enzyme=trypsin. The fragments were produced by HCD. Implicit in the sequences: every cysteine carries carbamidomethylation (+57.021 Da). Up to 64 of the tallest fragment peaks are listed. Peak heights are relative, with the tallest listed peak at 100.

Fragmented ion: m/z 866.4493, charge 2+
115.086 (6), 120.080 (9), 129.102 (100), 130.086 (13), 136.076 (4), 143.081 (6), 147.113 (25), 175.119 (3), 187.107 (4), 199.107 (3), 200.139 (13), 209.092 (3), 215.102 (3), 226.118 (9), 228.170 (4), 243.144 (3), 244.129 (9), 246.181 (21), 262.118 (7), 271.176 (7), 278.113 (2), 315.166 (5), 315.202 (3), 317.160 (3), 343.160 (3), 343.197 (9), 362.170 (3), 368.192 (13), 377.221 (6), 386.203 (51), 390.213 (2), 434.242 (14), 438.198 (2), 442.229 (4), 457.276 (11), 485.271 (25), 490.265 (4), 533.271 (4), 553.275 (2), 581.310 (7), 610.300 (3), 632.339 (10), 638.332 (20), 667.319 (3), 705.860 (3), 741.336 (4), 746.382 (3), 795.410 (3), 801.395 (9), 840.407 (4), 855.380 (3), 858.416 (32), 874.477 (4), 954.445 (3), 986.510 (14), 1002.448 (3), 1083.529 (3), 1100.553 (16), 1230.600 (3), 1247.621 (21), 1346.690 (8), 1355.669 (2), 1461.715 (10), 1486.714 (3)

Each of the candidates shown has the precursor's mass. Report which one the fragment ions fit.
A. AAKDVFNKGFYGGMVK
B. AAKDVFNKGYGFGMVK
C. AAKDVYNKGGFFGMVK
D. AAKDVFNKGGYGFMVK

AAKDVFNKGYGFGMVK, listed as B.

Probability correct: 0.99
Assignments:
- 147.11: y1
- 246.18: y2
- 377.22: y3
- 434.24: y4
- 581.31: y5
- 638.33: y6
- 801.40: y7
- 858.42: y8
- 986.51: y9
- 1100.55: y10
- 1247.62: y11
- 1346.69: y12
- 1461.72: y13
- 795.41: y14 2+
- 143.08: b2
- 271.18: b3
- 386.20: b4
- 485.27: b5
- 632.34: b6
- 746.38: b7
- 874.48: b8
- 1355.67: b13
- 1486.71: b14
- 129.10: y1-H2O
- 130.09: y1-NH3
- 228.17: y2-H2O
- 1083.53: y10-NH3
- 1230.60: y11-NH3
- 368.19: b4-H2O
- 115.09: a2
- 457.28: a5
- 187.11: internal DV-CO
- 200.14: internal AK
- 215.10: internal DV
- 243.14: internal NK
- 244.13: internal KD
- 262.12: internal FN
- 278.11: internal GYG
- 315.17: internal AKD
- 343.20: internal KDV
- 362.17: internal DVF
- 390.21: internal FNK
- 490.27: internal KDVF
- 120.08: imm F
- 136.08: imm Y